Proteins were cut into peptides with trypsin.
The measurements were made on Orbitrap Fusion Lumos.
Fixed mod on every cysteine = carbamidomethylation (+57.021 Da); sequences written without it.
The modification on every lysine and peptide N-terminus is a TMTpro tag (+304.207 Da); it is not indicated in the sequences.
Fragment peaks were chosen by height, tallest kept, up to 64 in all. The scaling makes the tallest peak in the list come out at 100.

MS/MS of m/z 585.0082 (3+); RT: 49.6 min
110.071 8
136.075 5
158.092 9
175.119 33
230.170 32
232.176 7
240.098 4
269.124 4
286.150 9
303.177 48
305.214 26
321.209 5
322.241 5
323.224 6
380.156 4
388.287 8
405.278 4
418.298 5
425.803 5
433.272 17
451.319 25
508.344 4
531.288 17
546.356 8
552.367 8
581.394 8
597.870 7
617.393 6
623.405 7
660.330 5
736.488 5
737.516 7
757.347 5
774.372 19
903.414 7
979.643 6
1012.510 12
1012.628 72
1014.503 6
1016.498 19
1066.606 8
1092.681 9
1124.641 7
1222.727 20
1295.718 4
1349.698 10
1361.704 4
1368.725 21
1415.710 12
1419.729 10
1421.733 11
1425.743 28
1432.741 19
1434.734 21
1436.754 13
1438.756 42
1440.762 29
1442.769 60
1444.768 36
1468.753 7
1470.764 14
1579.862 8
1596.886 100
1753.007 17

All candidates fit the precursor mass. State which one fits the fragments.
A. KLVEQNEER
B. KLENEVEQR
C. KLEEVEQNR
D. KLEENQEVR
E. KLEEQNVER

It is B, KLENEVEQR. b and y ion matches: 5 for A, 11 for B, 7 for C, 9 for D and 7 for E.

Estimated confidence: 99%
Assigned peaks: 175.12 (y1), 303.18 (y2), 531.29 (y4), 660.33 (y5), 774.37 (y6), 903.41 (y7), 1016.50 (y8), 737.52 (b1), 425.80 (b2²⁺), 979.64 (b3), 1222.73 (b5), 158.09 (y1-NH3), 286.15 (y2-NH3), 757.35 (y6-NH3), 1753.01 (p), 305.21 (intact tag)